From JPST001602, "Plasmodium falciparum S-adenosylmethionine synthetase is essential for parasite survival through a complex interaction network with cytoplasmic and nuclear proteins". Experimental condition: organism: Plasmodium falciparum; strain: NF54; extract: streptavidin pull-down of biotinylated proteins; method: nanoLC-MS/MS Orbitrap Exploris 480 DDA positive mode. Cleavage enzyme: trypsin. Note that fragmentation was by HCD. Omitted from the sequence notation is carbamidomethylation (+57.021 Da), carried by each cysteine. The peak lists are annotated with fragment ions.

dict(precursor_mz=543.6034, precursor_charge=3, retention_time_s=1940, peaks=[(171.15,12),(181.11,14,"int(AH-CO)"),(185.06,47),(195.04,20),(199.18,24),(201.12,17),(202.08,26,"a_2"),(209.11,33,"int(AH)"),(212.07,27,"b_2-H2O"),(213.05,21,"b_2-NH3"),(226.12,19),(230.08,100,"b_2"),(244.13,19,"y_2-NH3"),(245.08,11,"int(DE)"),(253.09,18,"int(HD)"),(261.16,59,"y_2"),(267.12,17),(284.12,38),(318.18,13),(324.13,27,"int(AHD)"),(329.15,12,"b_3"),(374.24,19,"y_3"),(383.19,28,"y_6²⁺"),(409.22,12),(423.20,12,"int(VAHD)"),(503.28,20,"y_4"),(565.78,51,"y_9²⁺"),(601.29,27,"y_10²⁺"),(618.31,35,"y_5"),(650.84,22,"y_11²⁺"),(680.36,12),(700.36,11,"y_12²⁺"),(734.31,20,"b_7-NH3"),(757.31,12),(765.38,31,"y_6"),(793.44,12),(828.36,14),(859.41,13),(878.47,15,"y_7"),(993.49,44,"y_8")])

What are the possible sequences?
1) DNVVAHDIFDEINK (very high)

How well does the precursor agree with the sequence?
Calculation gives m/z 543.6020, hence an error of +2.6 ppm.

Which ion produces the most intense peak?
The peak at m/z 230.08 belongs to b_2, i.e. the first 2 residues (DN), charge 1+.

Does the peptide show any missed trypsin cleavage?
None were missed.